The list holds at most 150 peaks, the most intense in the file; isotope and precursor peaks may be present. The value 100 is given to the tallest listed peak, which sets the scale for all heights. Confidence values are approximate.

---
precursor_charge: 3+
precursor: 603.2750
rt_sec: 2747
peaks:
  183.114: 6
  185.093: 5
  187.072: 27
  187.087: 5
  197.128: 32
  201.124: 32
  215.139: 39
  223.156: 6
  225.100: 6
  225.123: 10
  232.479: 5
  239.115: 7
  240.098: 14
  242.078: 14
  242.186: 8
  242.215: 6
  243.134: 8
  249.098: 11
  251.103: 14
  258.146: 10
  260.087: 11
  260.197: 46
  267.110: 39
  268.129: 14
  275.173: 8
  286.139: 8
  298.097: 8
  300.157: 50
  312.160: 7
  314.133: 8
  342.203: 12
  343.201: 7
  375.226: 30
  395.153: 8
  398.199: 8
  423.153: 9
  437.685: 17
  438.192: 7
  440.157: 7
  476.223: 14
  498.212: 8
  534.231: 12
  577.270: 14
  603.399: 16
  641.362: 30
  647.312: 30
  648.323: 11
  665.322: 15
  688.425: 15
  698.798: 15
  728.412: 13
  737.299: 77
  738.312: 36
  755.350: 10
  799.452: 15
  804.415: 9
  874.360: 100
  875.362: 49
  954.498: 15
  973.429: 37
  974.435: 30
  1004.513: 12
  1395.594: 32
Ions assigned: 476.22 (y3) | 577.27 (y4) | 737.30 (y5) | 874.36 (y6) | 437.69 (y6^2+) | 973.43 (y7) | 1395.59 (y11) | 300.16 (b3) | 242.08 (internal GSD-H2O) | 258.15 (internal IGS) | 260.09 (internal GSD) | 423.15 (internal GSDY) | 498.21 (internal VHC[Carbamidomethyl]T) | 875.36 (y6 13C) | 974.44 (y7 13C)
Best match: LGEIGSDYVHC[Carbamidomethyl]TWDR
Est. probability: 99%
Alternatives: none close
Modified residues: carbamidomethylation on C11
Monoisotopic mass: 1806.7995 Da
Error: +2.0 ppm
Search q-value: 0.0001
Species: Leishmania mexicana
Neutral mass: 1806.803 Da
Order taken from the database: L1-E3, G5-Y8, W13-R15

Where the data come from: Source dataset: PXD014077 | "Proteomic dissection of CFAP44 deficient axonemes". The biological material was derived from Leishmania mexicana MHOM/GT/2001/U1103. Recorded for this sample: strain: MHOM/GT/2001/U1103 Cas9 T7; material: flagellar skeletons (axonemes) of promastigotes; genotype: parental (Cas9 T7); extract: detergent- and salt-insoluble flagellar skeleton fraction. The protein sample was treated with trypsin for digestion. Recorded with HCD fragmentation (instrument: Q Exactive).